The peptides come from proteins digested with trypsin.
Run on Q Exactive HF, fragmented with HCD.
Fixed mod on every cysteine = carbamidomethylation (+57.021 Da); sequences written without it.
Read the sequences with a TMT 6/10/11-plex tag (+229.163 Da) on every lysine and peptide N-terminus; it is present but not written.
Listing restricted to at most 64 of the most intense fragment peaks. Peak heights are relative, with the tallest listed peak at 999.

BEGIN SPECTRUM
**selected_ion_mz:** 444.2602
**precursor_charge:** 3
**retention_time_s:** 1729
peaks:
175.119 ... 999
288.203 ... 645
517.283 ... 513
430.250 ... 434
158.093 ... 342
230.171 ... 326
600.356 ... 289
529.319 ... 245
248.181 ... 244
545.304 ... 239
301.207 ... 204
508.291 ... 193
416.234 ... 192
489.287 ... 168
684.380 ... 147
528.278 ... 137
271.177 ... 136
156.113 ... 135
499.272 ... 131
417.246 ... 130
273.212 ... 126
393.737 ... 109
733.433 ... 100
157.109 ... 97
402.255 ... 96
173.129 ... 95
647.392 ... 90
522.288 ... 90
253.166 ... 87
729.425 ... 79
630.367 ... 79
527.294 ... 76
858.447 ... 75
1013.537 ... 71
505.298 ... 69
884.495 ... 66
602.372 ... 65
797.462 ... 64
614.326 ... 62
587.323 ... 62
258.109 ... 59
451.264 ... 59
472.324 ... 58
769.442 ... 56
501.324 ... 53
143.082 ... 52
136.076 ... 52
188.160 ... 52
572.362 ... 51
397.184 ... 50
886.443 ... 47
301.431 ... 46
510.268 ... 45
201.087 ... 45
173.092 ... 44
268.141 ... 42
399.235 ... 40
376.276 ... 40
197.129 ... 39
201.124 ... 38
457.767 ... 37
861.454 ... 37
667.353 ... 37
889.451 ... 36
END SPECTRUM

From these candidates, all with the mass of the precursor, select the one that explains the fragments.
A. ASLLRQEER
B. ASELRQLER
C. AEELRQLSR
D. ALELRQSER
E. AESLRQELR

E: AESLRQELR. The matched b and y ions number 3 for A, 8 for B, 4 for C, 2 for D and 12 for E.

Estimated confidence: confident
Explained peaks: 175.12 [y1], 288.20 [y2], 417.25 [y3], 545.30 [y4], 451.26 [y7++], 301.21 [b1], 430.25 [b2], 517.28 [b3], 630.37 [b4], 393.74 [b5++], 457.77 [b6++], 522.29 [b7++], 157.11 [y1-H2O], 158.09 [y1-NH3], 271.18 [y2-NH3], 399.24 [y3-H2O], 527.29 [y4-H2O], 528.28 [y4-NH3], 684.38 [y5-NH3], 797.46 [y6-NH3], 884.50 [y7-NH3], 1013.54 [y8-NH3], 499.27 [b3-H2O], 769.44 [b5-NH3], 273.21 [a1], 402.26 [a2], 489.29 [a3], 602.37 [a4], 173.13 [internal SL-CO], 201.12 [internal SL], 258.11 [internal QE], 230.17 [tag ion]